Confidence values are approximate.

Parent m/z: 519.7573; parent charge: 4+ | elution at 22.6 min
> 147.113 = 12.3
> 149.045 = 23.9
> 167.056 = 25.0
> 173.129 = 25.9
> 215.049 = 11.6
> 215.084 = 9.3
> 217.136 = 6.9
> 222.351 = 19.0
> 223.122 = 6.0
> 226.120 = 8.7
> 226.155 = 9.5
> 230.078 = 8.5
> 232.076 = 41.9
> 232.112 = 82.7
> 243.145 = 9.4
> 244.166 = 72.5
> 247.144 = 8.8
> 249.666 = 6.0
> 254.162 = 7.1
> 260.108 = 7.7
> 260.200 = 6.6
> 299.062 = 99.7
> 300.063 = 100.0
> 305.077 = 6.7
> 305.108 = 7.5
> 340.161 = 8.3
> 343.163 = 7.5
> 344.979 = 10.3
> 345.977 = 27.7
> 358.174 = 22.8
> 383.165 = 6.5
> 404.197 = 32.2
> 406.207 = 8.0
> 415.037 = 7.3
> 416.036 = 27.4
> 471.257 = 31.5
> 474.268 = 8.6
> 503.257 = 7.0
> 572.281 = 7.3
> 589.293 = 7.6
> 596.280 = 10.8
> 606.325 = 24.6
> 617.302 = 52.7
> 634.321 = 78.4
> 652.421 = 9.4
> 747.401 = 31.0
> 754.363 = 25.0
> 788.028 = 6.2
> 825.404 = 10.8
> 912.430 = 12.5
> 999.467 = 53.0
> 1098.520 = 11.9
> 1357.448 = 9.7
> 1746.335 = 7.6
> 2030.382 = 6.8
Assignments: 147.113 y1 +K, 244.166 y2 +P, 404.197 y3 +C[Carbamidomethyl], 503.257 y4 +V, 617.302 y5 +N, 754.363 y6 +H, 825.404 y7 +A, 912.430 y8 +S, 999.467 y9 +S, 1098.520 y10 +V, 243.145 b2 +KN, 358.174 b3 +D, 471.257 b4 +I, 634.321 b5 +Y, 747.401 b6 +I, 226.155 y2-18, 226.120 b2-17, 340.161 b3-18, 606.325 a5, 230.078 int(ND), 232.076 int(AC[Carbamidomethyl]), 232.112 int(C[Carbamidomethyl]V-28), 260.108 int(C[Carbamidomethyl]V), 343.163 int(NDI), 383.165 int(SSAH)
Leading candidate: KNDIYIAC[Carbamidomethyl]VSSAHNVC[Carbamidomethyl]PK, 0.99
Monoisotopic mass: 2074.9928 Da; Precursor mass error: +3.5 ppm; Intensity explained: 56%; Backbone bonds with an ion: 15 of 17; Protein: Rab GDP dissociation inhibitor (SMACR_01701, A0A8S9A132); Neutral mass: 2075.000 Da; Residues the ladder does not order: K1-N2, A7-C8

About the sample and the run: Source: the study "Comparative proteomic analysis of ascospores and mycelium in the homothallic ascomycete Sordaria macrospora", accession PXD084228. Sample: Sordaria macrospora. Experimental condition: genotype: wild type; medium: SWG medium. The digestion used trypsin. Spectra from Q Exactive HF, fragmentation method HCD.